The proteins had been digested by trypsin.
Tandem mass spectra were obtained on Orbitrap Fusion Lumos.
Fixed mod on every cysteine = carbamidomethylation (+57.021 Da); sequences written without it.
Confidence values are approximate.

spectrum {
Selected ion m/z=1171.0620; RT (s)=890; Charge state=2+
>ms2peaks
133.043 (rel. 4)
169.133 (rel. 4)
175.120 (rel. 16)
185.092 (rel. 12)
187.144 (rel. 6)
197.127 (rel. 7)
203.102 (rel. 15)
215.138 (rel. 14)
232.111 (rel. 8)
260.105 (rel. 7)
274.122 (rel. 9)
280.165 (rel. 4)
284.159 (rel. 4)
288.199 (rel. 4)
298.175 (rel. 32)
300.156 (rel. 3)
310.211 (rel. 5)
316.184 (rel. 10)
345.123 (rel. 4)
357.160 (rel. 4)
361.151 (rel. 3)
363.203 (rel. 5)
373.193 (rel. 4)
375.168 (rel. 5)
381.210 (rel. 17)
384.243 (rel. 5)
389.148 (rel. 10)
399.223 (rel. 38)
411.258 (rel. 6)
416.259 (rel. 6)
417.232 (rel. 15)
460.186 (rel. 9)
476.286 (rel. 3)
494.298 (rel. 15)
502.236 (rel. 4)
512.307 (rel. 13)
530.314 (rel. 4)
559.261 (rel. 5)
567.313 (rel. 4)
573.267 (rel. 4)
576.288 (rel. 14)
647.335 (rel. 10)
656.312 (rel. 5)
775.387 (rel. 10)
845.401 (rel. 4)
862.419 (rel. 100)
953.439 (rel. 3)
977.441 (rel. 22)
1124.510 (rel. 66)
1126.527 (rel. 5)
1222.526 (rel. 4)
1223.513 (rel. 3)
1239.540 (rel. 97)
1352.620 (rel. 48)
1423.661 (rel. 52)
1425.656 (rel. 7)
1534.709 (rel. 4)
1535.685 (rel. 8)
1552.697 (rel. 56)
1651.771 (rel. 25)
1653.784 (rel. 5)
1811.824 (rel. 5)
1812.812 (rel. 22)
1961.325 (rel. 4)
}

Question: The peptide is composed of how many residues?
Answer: Residues: 20.

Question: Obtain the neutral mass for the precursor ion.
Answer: Take the m/z, subtract 1.00728, multiply what remains by 2, and you get 2340.109 Da.

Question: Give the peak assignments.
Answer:
C(cam) immonium 133.043
y1 175.120
b2-H2O 185.092
int(TL-CO) 187.144
int(TL-H2O) 197.127
b2 203.102
int(TL) 215.138
int(CV-CO) 232.111
int(CV) 260.105
int(LC) 274.122
y2 288.199
b3-H2O 298.175
int(VEA) 300.156
b3 316.184
int(TLC-H2O) 357.160
int(TLC) 375.168
int(CVE) 389.148
b4-H2O 399.223
y3 416.259
b4 417.232
int(CVEA) 460.186
b5-H2O 512.307
b5 530.314
y4-NH3 559.261
y4 576.288
y5 647.335
y6 775.387
y7-NH3 845.401
y7 862.419
y8 977.441
y9 1124.510
y10-NH3 1222.526
y10 1239.540
y11 1352.620
y12 1423.661
y13-H2O 1534.709
y13-NH3 1535.685
y13 1552.697
y14 1651.771
y15 1811.824

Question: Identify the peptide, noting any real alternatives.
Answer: TTLTLCVEAIDFDSQACQLR (firm, 99%)

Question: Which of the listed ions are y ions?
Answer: y1, y2, y3, y4, y5, y6, y7, y8, y9, y10, y11, y12, y13, y14 and y15.

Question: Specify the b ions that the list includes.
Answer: b2, b3, b4 and b5.